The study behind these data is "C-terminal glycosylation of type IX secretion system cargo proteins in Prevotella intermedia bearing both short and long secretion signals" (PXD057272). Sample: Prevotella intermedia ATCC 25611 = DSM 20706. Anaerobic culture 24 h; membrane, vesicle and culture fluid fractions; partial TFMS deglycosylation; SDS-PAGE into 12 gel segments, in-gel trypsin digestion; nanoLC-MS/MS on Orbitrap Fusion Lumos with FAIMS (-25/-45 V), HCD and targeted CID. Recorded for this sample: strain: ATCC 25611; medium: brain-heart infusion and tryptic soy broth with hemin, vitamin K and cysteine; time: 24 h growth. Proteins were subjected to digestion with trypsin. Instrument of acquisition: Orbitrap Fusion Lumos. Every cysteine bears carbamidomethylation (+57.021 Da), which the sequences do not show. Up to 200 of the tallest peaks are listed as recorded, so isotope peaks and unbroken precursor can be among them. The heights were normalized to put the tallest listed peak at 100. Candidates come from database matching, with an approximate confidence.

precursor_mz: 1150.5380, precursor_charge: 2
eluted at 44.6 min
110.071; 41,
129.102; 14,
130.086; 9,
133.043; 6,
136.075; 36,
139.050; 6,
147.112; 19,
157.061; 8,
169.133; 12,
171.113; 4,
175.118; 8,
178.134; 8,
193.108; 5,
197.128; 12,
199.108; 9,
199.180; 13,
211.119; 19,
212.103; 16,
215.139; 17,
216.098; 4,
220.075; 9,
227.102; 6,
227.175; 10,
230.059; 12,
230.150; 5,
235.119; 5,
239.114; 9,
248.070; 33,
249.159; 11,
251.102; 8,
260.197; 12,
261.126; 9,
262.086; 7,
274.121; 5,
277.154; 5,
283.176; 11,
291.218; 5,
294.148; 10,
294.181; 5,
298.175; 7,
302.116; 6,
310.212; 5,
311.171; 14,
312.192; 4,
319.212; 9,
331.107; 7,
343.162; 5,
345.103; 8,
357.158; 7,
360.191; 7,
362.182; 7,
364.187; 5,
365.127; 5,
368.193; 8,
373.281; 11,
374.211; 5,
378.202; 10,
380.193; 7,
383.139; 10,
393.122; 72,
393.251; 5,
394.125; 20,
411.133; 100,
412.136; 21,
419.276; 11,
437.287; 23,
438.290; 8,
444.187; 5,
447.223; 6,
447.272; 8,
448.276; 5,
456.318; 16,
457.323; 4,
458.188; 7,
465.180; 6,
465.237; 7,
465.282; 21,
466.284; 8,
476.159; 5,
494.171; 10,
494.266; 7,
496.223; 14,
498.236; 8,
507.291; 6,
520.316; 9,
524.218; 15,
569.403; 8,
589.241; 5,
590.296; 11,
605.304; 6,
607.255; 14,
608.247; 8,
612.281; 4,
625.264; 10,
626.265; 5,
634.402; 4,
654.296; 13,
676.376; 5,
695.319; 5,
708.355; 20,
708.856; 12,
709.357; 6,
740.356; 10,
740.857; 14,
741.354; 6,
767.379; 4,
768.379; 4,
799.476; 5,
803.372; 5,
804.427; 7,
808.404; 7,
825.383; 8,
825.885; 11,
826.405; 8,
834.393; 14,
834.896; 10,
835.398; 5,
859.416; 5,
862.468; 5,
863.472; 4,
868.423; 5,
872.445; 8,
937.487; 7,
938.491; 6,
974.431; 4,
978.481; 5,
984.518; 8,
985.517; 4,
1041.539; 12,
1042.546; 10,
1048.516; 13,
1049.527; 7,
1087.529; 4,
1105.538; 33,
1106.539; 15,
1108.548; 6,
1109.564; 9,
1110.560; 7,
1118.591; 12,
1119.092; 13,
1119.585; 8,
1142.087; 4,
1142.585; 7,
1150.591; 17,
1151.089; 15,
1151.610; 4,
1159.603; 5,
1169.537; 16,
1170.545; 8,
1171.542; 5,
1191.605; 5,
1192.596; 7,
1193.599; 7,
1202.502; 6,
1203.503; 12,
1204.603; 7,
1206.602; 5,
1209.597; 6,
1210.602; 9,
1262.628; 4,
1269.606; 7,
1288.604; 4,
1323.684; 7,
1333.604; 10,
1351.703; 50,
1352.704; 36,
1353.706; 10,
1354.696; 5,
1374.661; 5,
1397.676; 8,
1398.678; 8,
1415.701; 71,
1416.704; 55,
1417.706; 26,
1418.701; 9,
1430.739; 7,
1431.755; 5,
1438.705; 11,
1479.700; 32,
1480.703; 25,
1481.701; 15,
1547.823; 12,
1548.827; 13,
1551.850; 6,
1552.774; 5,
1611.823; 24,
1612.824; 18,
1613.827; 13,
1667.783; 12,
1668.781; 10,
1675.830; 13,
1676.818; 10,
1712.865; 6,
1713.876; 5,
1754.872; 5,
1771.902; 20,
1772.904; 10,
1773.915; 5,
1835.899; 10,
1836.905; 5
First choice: CSYITPVPGGVGPM[Oxidation]TICSLM[Oxidation]K
Probability correct: 0.99
Theoretical neutral mass: 2299.0721 Da | Error: -4.6 ppm | Matched intensity: 48% | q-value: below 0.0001 | Protein: Bifunctional protein FolD (folD, A0A0S3UI34) | Position in protein: 262-282 | Taxon: Prevotella intermedia | Measured neutral mass: 2299.061 Da | Residues whose order the peaks leave open: C1-S2, P6-V7, P8-V11, G12-M14, S18-L19
Fragment assignments: 129.10 = y1-H2O, 130.09 = y1-NH3, 133.04 = a1, 136.08 = immonium Y, 147.11 = y1, 212.10 = internal PGG, 220.08 = a2, 230.06 = b2-H2O, 230.15 = y2-CH4SO, 248.07 = b2, 294.15 = y2, 294.18 = internal PVP, 298.18 = internal TPV, 302.12 = internal GPM[Oxidation], 311.17 = internal VPGG, 312.19 = internal ITP, 360.19 = internal YIT-H2O, 364.19 = internal SYI, 368.19 = internal PGGVG, 378.20 = internal YIT, 383.14 = a3, 393.12 = b3-H2O, 394.13 = b3-H2O 13C, 411.13 = b3, 412.14 = b3 13C, 465.24 = internal SYIT, 494.27 = y4, 496.22 = a4, 507.29 = internal PVPGGV, 524.22 = b4, 590.30 = y5-CH4SO, 607.26 = b5-H2O, 625.26 = b5, 626.27 = b5 13C, 654.30 = y5, 708.36 = y14-CH4SO^2, 708.86 = y14-CH4SO^2 13C, 709.36 = y14-CH4SO^2 13C2, 740.36 = y14^2, 740.86 = y14^2 13C, 741.35 = y14^2 13C2, 767.38 = y6, 803.37 = b7-H2O, 804.43 = y7-CH4SO, 868.42 = y7, 1048.52 = y9-CH4SO, 1049.53 = y9-CH4SO 13C, 1105.54 = y10-CH4SO, 1106.54 = y10-CH4SO 13C, 1169.54 = y10, 1170.55 = y10 13C, 1171.54 = y10 13C2, 1204.60 = y11-CH4SO, 1415.70 = y14-CH4SO, 1416.70 = y14-CH4SO 13C, 1417.71 = y14-CH4SO 13C2, 1418.70 = y14-CH4SO 13C3, 1479.70 = y14, 1480.70 = y14 13C, 1481.70 = y14 13C2, 1611.82 = y16-CH4SO, 1612.82 = y16-CH4SO 13C, 1613.83 = y16-CH4SO 13C2, 1675.83 = y16, 1712.87 = y17-CH4SO, 1713.88 = y17-CH4SO 13C
Probably co-isolated: IITHPNFNGNTLDNDIM[Oxidation]LIK/2 at m/z 1150.09, with 227.18 = b2, 260.20 = y2, 373.28 = y3, 465.28 = b4, 520.32 = y4, 676.38 = b6, 862.47 = y7, 937.49 = b8, 1108.55 = b10, 1209.60 = b11